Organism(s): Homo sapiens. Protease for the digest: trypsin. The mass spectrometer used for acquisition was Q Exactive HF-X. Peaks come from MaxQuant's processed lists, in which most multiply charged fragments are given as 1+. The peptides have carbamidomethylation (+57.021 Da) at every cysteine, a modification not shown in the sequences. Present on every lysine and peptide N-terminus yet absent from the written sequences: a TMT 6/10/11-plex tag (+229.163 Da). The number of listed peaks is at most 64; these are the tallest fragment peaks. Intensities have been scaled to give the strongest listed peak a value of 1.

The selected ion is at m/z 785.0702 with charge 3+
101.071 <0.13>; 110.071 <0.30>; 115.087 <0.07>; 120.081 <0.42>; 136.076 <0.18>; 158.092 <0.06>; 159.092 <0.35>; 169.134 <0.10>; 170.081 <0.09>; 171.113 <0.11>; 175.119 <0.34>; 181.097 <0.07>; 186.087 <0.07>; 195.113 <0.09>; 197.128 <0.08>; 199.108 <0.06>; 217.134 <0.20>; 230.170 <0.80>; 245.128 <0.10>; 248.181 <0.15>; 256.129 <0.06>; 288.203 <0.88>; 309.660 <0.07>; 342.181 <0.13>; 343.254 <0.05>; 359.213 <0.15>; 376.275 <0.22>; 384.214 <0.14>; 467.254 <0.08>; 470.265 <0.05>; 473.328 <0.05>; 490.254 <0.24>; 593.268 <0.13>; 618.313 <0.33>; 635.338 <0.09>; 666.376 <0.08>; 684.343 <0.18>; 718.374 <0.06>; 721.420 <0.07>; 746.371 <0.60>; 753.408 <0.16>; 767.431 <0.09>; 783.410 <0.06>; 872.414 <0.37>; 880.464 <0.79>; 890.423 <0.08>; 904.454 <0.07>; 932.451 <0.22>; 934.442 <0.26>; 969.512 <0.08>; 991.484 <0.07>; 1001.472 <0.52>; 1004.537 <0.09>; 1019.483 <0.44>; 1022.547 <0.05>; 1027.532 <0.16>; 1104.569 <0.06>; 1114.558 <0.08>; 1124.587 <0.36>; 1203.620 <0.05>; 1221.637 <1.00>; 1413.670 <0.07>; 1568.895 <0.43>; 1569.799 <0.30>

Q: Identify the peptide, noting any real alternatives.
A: EMQQWSIPPFPVSGHDIR
Assignment confidence: 99%
Alternative assignments: none

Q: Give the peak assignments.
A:
- 101.071: imm(Q)
- 110.071: imm(H)
- 120.081: imm(F)
- 158.092: y1-NH3
- 159.092: imm(W)
- 169.134: internal-PV-CO
- 175.119: y1
- 195.113: internal-PP
- 197.128: internal-PV
- 217.134: internal-PF-CO
- 230.170: tag ion
- 245.128: internal-PF
- 288.203: y2
- 342.181: internal-PPF
- 359.213: b1
- 490.254: b2
- 593.268: internal-PVSGHD
- 618.313: b3
- 684.343: y6
- 718.374: a4
- 746.371: b4
- 783.410: y7
- 880.464: y8
- 904.454: a5
- 932.451: b5
- 991.484: a6
- 1001.472: b6-H2O
- 1019.483: b6
- 1027.532: y9
- 1114.558: b7-H2O
- 1124.587: y10
- 1203.620: y11-H2O
- 1221.637: y11